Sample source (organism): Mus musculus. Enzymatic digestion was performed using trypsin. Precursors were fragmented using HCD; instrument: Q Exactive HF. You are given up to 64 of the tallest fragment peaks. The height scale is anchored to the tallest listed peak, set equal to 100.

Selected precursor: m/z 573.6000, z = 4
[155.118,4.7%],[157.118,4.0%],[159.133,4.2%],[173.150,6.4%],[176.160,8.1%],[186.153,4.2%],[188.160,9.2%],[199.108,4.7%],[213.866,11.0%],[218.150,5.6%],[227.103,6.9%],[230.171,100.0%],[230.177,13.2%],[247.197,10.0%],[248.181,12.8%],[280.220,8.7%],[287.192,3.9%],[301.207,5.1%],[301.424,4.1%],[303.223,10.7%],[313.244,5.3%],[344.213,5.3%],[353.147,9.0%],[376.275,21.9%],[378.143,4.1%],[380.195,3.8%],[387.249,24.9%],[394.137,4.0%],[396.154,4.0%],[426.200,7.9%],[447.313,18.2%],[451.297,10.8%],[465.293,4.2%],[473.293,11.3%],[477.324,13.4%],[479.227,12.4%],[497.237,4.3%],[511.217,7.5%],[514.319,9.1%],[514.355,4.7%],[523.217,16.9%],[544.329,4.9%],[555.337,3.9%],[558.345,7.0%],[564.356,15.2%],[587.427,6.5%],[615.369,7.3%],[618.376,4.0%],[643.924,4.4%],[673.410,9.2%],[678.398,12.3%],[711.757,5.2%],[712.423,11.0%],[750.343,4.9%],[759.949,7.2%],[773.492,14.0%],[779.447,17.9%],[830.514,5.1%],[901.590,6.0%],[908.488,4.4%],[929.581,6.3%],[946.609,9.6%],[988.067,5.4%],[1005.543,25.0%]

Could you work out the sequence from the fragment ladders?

With a charge of 4+, the precursor at m/z 573.6000 amounts to 2290.371 Da as a neutral molecule.

y ladder, read from the C-terminal end, beginning with water plus a proton (19.018):
y1 376.275: +357.257 = K(+229.16)
y2 477.324: +101.049 = T
y3 564.356: +87.032 = S
y4 678.398: +114.042 = N
y5 779.447: +101.049 = T
y6 908.488: +129.041 = maybe E
y7 1005.543: +97.055 = P
Interval from the last y ion to the full peptide (MH+): 1285.84 = a gap, left open

b ions: N-terminus first, starting mass one proton (1.007):
b1 587.427: +586.420 = K(+229.16) with the terminal +229.16
b 773.492: +186.065 = a gap that fits W, or A + D, or E + G (order open)
b 830.514: +57.022 = G
b 929.581: +99.067 = V

Across the two ladders, b 929.581 to the complement of y 1005.543: 357.26 = K(+229.16)

These steps get as far as (+229.16)-K(+229.16)(186.065 Da)GVK(+229.16)P(129.041 Da)TNSTK(+229.16), leaving the gaps open.

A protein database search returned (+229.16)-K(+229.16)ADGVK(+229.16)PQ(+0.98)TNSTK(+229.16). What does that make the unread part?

AD weighs 186.064, for the gap of 186.065.
Q(+0.98) weighs 129.043, for the gap of 129.041.
The peptide's calculated mass is 2290.367 Da.

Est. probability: 98%
Peak assignments: {"cleaved tag": 230.171, "y1": 376.275, "b3++": 387.249, "b5++": 465.293, "y2": 477.324, "internal GVK(+229.16)": 514.355, "y3": 564.356, "b1": 587.427, "b6++": 643.924, "y4": 678.398, "y10++": 759.949, "b3": 773.492, "y5": 779.447, "b4": 830.514, "a5": 901.590, "y6": 908.488, "b5": 929.581, "y7": 1005.543}